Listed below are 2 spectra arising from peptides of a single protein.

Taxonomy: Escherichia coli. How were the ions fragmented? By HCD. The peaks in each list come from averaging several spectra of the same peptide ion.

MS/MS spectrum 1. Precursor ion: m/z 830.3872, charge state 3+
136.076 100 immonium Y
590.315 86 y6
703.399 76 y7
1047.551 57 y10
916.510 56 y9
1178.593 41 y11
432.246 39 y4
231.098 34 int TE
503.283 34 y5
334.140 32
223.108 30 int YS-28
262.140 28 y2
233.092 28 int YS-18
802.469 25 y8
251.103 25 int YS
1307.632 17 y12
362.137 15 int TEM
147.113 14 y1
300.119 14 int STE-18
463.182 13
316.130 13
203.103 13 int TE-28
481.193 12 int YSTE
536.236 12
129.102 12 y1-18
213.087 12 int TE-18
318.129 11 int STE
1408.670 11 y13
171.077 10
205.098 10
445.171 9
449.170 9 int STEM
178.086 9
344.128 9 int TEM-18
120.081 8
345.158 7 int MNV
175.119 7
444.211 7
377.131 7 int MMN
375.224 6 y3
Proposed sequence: ADAASMQRYSTEMMNVISAGLDK - secure

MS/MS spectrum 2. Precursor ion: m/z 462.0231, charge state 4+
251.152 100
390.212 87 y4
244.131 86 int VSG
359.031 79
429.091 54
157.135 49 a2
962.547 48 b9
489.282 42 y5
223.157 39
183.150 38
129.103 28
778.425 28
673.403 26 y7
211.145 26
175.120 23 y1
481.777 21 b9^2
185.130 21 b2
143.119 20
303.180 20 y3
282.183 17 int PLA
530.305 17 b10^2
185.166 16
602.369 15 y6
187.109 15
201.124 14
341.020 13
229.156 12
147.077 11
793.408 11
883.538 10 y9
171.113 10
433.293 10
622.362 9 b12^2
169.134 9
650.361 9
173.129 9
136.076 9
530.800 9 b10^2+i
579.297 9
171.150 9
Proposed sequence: ALDIRPPAQPLALVSGAR - secure

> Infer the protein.
Outer membrane protein assembly factor BamC (bamC, P0A903).

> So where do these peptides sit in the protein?
ALDIRPPAQPLALVSGAR (79-96), ADAASMQRYSTEMMNVISAGLDK (189-211).

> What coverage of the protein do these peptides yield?
Sequence coverage is 12% (41 of 344 residues).